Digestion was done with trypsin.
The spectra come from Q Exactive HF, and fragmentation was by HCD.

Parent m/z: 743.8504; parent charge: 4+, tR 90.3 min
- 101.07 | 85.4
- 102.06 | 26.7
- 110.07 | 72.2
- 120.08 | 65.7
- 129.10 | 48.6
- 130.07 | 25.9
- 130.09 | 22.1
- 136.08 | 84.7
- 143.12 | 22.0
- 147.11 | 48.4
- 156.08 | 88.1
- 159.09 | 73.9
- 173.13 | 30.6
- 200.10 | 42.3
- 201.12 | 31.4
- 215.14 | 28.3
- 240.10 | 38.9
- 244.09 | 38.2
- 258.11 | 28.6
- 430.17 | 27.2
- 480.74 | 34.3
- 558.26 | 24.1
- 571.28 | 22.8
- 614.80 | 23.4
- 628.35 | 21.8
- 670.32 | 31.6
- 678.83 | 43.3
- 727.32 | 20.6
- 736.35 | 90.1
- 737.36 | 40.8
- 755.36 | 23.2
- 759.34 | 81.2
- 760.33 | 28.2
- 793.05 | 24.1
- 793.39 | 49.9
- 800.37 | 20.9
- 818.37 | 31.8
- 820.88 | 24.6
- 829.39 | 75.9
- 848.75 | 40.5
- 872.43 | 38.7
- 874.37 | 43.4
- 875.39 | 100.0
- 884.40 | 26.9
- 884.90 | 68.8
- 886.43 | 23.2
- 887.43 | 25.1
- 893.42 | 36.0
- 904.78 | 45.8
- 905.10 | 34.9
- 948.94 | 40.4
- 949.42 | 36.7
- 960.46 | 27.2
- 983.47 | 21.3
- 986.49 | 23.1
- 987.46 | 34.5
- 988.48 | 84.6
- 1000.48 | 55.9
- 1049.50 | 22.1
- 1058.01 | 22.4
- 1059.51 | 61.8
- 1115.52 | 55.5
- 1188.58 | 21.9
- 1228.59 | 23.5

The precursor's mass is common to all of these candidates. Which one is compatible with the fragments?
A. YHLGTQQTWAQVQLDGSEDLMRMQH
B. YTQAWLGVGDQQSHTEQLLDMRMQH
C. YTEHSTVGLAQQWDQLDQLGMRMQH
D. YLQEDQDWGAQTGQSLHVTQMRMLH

C, sequence YTEHSTVGLAQQWDQLDQLGMRMQH. Matched b and y ions: 4 for A, 2 for B, 18 for C and 1 for D.

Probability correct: 0.99
Peak identities: [(156.08, "y1"), (571.28, "y4"), (759.34, "y6"), (872.43, "y7"), (1000.48, "y8"), (1115.52, "y9"), (558.26, "y9^2"), (1228.59, "y10"), (614.80, "y10^2"), (678.83, "y11^2"), (736.35, "y12^2"), (829.39, "y13^2"), (893.42, "y14^2"), (1049.50, "y17^2"), (818.37, "b7"), (875.39, "b8"), (988.48, "b9"), (1059.51, "b10"), (670.32, "y11-17^2"), (820.88, "y13-17^2"), (884.40, "y14-18^2"), (884.90, "y14-17^2"), (948.94, "y15-17^2"), (800.37, "b7-18"), (173.13, "int(TV-28)"), (200.10, "int(AQ)"), (201.12, "int(TV)"), (244.09, "int(DQ)"), (430.17, "int(QWD)"), (101.07, "imm Q"), (102.06, "imm E"), (110.07, "imm H"), (136.08, "imm Y"), (159.09, "imm W")]